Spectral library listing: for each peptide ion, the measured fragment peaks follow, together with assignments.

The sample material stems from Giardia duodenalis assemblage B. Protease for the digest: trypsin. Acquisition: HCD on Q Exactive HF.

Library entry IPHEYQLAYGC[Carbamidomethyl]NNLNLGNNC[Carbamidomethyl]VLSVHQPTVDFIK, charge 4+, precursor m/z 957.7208
267.109 9 HE internal
275.081 9 C[Carbamidomethyl]N internal
302.331 8
342.178 8 NNL internal
372.096 8
389.123 8 C[Carbamidomethyl]NN internal
407.266 27 y3
429.118 12
446.144 14 GC[Carbamidomethyl]NN internal
477.249 14 b4
487.262 16
522.291 20 y4
559.227 15
586.327 8
592.182 9
609.206 10
655.280 20 PHEYQ internal
656.257 10
671.307 9
719.299 14
724.303 15
742.410 26
768.367 46 b6
772.337 10 b13-NH3^2+
780.848 27 b13^2+
819.460 87 y7
829.363 9
837.388 18 b14^2+
839.401 30
853.443 8
855.508 13
878.949 10 y15^2+
879.457 11 y15^2+ 13C
881.451 40 b7
885.893 8 b15-NH3^2+
894.408 10 b15^2+
905.407 8
930.487 19 y8-NH3
935.980 13 y16^2+
936.466 15
942.447 8 b16-NH3^2+
947.514 20 y8
950.955 10 b16^2+
952.487 83 b8
955.975 8 y17-NH3^2+
964.488 100 y17^2+
1002.463 18
1012.505 8 y18-NH3^2+
1017.489 12
1021.025 45 y18^2+
1069.537 27 y19-NH3^2+
1078.050 68 y19^2+
1084.577 50 y9
1109.514 12
1115.553 47 b9
1134.600 19 y20^2+
1172.574 21 b10
1183.635 18 y10
1191.593 10
1263.653 13
1270.680 38 y11
1332.593 14 b11
1383.756 30 y12
1560.677 8 b13
P(correct): 99%

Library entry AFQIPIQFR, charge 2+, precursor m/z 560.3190
84.045 17 imm(Q-NH3)
84.082 7
86.097 100 imm(L/I)
101.071 55 imm(Q)
102.056 5
104.053 9
110.072 15
120.081 35 imm(F)
129.066 3
129.102 12
130.086 3
136.076 13
143.118 31
147.113 4
149.075 3
158.092 3 y1-NH3
159.091 3
171.112 12
173.129 17
175.119 19 y1
183.113 3
183.149 4 IP-CO internal
185.091 3
185.164 3
187.144 12
191.118 27 a2
196.145 4
197.129 10
199.180 8
200.140 4
201.123 15
211.144 4 IP internal
214.155 10 QI-CO internal
215.139 9
219.113 22 b2
227.175 6
228.135 4
229.118 5
231.096 4
236.140 4
242.150 4 QI internal
246.128 6
260.107 4
272.164 3
276.135 7 FQ internal
302.348 9
330.695 5 y5^2+
339.202 4 QIP internal
341.218 10
347.171 29 b3
590.827 4
612.384 10
643.355 3 y5-NH3
660.382 90 y5
660.512 3
680.389 3
686.307 3
742.404 3
764.398 3
773.468 17 y6
777.391 4
836.470 5
860.431 3
901.532 6 y7
P(correct): 99%